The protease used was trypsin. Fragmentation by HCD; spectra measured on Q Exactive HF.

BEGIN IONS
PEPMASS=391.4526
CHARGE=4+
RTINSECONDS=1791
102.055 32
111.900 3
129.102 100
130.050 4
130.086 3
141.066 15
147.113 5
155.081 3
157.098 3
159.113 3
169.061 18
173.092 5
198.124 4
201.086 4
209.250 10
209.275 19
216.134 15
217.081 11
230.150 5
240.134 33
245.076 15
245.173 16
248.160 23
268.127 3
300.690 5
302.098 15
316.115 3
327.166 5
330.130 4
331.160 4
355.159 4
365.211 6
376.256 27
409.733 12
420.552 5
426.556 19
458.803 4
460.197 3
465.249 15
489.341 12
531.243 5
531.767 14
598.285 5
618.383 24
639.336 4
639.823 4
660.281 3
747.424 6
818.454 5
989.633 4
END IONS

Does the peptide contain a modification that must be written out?
Negative.

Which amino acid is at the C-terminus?
Lysine, symbol K.

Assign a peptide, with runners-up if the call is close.
1. EGVSKDEAEEIKTK (prob. 99%)

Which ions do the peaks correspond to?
{"147.113": "y1", "248.160": "y2", "376.256": "y3", "489.341": "y4", "245.173": "y4++", "618.383": "y5", "747.424": "y6", "818.454": "y7", "409.733": "y7++", "531.767": "y9++", "639.336": "y11++", "426.556": "y11+++", "129.102": "y1-H2O", "130.086": "y1-NH3", "230.150": "y2-H2O", "300.690": "y5-H2O++", "365.211": "y6-H2O++", "465.249": "y8-H2O++", "169.061": "b2-H2O", "268.127": "b3-H2O", "355.159": "b4-H2O", "598.285": "b6-H2O", "102.055": "a1", "157.098": "GV internal", "173.092": "EA-CO internal", "198.124": "SK-H2O internal", "201.086": "EA internal", "216.134": "SK internal", "217.081": "DE-CO internal", "245.076": "DE internal", "316.115": "DEA internal", "330.130": "EAE internal", "331.160": "SKD internal"}